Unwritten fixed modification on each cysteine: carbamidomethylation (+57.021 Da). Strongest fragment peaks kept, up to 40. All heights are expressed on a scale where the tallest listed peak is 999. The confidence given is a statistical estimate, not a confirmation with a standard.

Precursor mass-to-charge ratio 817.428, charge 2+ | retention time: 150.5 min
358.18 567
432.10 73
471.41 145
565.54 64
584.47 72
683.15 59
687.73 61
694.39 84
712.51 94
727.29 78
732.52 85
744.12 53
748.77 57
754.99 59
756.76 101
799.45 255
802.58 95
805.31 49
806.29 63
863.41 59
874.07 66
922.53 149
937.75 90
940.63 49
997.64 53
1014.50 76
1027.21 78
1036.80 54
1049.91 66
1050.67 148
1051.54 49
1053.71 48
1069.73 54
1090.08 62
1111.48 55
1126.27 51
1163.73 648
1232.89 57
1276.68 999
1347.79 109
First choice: [+26.0157]-IFDYEDIQLIPNK [highly likely, 90%]
Explained intensity: 64%; Protein's organism: Staphylococcus aureus
Ion assignments:
1276.68 → b_10
1163.73 → b_9
358.18 → y_3
922.53 → b_7
1050.67 → b_8
471.41 → y_4
1347.79 → y_11
712.51 → y_6
694.39 → b_5
584.47 → y_5
565.54 → b_4
1232.89 → y_10
1069.73 → y_9
940.63 → y_8
1051.54 → b_8+i

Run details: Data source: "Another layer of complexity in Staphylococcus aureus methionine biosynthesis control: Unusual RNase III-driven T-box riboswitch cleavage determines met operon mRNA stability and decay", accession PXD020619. The sample was sourced from Staphylococcus aureus subsp. aureus str. Newman. Recorded for this sample: strain: Newman; material: cells; medium: chemically defined medium without methionine; treatment: methionine addition after methionine deprivation; dose: 10 mM methionine; time: 60 min after methionine addition; method: Orbitrap Elite, label-free. The proteins were cleaved with trypsin. Fragmentation was done with CID. Fragment masses are of low resolution, good to about 0.5 m/z.